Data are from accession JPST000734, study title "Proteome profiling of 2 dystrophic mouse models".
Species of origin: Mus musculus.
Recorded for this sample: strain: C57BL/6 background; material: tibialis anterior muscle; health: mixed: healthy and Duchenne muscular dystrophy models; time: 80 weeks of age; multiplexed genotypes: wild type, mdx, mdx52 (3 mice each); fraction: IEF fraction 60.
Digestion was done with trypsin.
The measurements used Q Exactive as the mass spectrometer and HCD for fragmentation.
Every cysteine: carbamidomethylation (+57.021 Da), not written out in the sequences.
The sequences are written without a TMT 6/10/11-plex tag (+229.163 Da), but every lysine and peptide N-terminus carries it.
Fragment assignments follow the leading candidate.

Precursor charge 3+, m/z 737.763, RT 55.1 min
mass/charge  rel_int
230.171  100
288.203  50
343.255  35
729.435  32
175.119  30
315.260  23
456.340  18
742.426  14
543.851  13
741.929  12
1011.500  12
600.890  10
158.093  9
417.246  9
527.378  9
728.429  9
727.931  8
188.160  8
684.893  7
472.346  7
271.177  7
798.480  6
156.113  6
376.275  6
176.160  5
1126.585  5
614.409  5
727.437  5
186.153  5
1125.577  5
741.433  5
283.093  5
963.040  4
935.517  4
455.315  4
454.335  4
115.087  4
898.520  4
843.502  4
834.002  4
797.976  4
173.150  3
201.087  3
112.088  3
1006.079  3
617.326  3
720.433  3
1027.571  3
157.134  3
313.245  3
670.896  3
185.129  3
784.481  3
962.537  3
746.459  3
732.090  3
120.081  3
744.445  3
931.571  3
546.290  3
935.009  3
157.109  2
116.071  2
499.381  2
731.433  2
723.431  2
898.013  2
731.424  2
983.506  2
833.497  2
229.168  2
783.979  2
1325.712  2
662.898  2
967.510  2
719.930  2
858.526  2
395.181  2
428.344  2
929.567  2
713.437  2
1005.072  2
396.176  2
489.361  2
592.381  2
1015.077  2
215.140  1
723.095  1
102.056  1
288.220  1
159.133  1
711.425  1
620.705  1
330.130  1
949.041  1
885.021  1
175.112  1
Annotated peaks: no ion series assigned
Match: no reliable match
Measured neutral mass: 2210.267 Da